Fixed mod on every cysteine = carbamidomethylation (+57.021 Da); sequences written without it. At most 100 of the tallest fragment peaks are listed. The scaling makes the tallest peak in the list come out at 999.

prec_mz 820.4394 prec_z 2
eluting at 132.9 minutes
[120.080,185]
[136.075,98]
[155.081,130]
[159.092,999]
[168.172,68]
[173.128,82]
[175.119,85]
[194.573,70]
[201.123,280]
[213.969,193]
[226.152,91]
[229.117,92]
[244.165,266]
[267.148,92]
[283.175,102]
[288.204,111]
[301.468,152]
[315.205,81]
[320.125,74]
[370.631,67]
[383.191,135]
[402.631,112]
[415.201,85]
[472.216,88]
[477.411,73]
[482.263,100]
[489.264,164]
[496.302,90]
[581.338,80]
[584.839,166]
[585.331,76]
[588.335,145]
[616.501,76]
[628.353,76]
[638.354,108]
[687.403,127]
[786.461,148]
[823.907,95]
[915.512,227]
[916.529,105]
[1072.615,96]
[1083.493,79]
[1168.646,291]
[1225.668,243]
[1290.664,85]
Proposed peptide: DLWGPGVEVVVSSAPK
Assignment confidence: 0.99
Calculated mass: 1638.8617 Da
Precursor error: +1.5 ppm
Matched intensity: 59%
Backbone bonds with an ion: 10 of 15
Neutral mass: 1638.864 Da
Specificity: one end was not made by the enzyme
Explained peaks: int. GP = 155.081 | imm(W) = 159.092 | a2 = 201.123 | b2 = 229.117 | y2 = 244.165 | y3 = 315.205 | int. PGVE = 383.191 | b3 = 415.201 | b4 = 472.216 | int. PGVEV = 482.263 | y5 = 489.264 | y12(2+) = 584.839 | y6 = 588.335 | y7 = 687.403 | y8 = 786.461 | y9 = 915.512 | y12 = 1168.646 | y13 = 1225.668

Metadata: Sample species: Sus scrofa domesticus. Digestion was done with trypsin. Acquired on Q Exactive HF with HCD.